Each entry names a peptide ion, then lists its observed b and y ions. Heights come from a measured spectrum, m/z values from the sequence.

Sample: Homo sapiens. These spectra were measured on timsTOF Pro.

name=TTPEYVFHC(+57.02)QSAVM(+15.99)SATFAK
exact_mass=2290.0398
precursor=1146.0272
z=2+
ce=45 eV
peak_mz   INTENSITY label
=============================
365.2183  0.746     y3
429.1980  0.388     b4
466.2660  0.716     y4
592.2613  0.627     b5
624.3351  0.612     y6
691.3297  0.970     b6
771.3705  1.000     y7
838.3981  0.149     b7
870.4390  0.463     y8
941.4761  0.164     y9
975.4570  0.149     b8
1028.5081 0.746     y10
1156.5667 0.373     y11
1316.5973 0.388     y12
1350.5784 0.328     b11
1453.6562 0.388     y13
$$$$

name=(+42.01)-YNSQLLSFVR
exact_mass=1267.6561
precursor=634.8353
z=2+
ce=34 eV
peak_mz   INTENSITY label
=============================
320.1241  0.482     b2
407.1561  0.684     b3
421.2558  0.754     y3
508.2878  0.605     y4
535.2147  0.333     b4
621.3719  0.570     y5
734.4559  1.000     y6
761.3828  0.175     b6
862.5145  0.211     y7
949.5466  0.719     y8
1063.5895 0.237     y9
$$$$

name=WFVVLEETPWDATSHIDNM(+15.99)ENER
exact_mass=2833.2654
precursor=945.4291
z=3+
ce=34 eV
peak_mz   INTENSITY label
=============================
334.1550  0.558     b2
433.2234  0.451     b3
532.2918  0.353     b4
630.7673  0.475     y10++
645.3759  0.443     b5
716.8097  1.000     y12++
774.4185  0.533     b6
808.3254  0.459     y6
903.4611  0.451     b7
915.8892  0.861     y15++
923.3524  0.180     y7
966.4130  0.410     y16++
1004.5088 0.271     b8
1030.9343 0.188     y17++
1095.4557 0.680     y18++
1151.9977 0.500     y19++
1201.5319 0.459     y20++
1251.0660 0.697     y21++
$$$$

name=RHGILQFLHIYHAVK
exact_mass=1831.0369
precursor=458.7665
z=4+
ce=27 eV
peak_mz   INTENSITY label
=============================
246.1812  0.629     y2
351.1888  1.000     b3
464.2728  0.474     b4
577.3569  0.784     b5
617.3406  0.113     y5
730.4246  0.134     y6
852.4839  0.361     b7
867.4835  0.485     y7
965.5679  0.258     b8
$$$$

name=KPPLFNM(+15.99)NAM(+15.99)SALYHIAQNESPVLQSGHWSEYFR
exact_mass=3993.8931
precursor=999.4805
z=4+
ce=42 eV
peak_mz   INTENSITY label
=============================
322.1874  0.430     y2
485.2507  0.244     y3
512.7354  0.274     y7++
541.2462  0.385     y8++
583.3602  0.548     b5
588.7806  0.474     b10++
632.2966  0.348     b11++
648.7914  1.000     y10++
667.8152  0.430     b12++
701.3253  0.437     y5
705.3335  0.570     y11++
724.3572  0.378     b13++
754.8677  0.170     y12++
803.3940  0.281     y13++
846.9101  0.326     y14++
874.4184  0.430     b15++
887.4046  0.207     y6
930.9604  0.304     b16++
968.4528  0.326     y16++
1024.4635 0.348     y7
1029.5186 0.333     b9
1032.4822 0.437     y17++
1068.0007 0.496     y18++
1081.4850 0.415     y8
1124.5427 0.459     y19++
1168.5171 0.237     y9
1193.0721 0.355     y20++
1274.6039 0.370     y21++
1293.6276 0.452     b23++
1296.5756 0.252     y10
1508.7281 0.222     y12
1610.7705 0.081     b14
$$$$